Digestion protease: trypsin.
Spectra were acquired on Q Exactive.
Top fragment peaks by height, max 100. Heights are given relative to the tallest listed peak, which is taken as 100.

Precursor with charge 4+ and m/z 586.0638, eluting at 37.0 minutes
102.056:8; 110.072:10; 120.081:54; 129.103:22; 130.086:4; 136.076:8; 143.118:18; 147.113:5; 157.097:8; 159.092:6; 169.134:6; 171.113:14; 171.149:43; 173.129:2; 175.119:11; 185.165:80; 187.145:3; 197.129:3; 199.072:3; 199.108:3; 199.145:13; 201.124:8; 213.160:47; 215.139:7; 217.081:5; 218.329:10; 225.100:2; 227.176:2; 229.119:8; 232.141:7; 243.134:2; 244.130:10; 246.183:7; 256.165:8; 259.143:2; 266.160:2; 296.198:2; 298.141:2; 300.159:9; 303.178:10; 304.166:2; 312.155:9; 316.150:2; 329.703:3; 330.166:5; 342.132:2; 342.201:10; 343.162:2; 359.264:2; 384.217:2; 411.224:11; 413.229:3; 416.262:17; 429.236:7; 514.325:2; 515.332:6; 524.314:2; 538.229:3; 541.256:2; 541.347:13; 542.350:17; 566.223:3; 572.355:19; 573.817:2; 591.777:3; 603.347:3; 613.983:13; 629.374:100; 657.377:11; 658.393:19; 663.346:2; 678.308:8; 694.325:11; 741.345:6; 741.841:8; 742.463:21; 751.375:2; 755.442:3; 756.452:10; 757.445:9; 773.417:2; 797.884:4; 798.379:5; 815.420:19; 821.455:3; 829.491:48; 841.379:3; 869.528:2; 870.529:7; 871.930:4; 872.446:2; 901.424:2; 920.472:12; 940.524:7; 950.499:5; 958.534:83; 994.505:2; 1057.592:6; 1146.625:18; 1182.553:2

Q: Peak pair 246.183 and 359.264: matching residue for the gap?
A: The spacing of 113.081 matches leucine or isoleucine (L/I), whose residue mass is 113.084.

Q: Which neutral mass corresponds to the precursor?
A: 2340.226 Da, found by subtracting 1.00728 from the m/z and multiplying the difference by 4.

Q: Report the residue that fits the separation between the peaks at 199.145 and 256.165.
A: A gap of 57.020 fits glycine (G), residue mass 57.021.

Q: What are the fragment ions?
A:
147.113: y1 +K
246.183: y2 +V
359.264: y3 +I
658.393: y6 +PMA
329.703: y6^2
821.455: y7 +Y
950.499: y8 +E
1146.625: y10 +PV
573.817: y10^2
871.930: y15^2
920.472: y16^2 +P
613.983: y16^3
199.145: b2 +VV
256.165: b3 +G
129.103: y1-H2O
130.086: y1-NH3
171.149: a2
304.166: internal-GVF
342.132: internal-PED
566.223: internal-PEDSH
102.056: immonium E
110.072: immonium H
120.081: immonium F
136.076: immonium Y

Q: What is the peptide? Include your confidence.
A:
1. VVGVFPEDSHKPVEYPMAIVK - high, 99%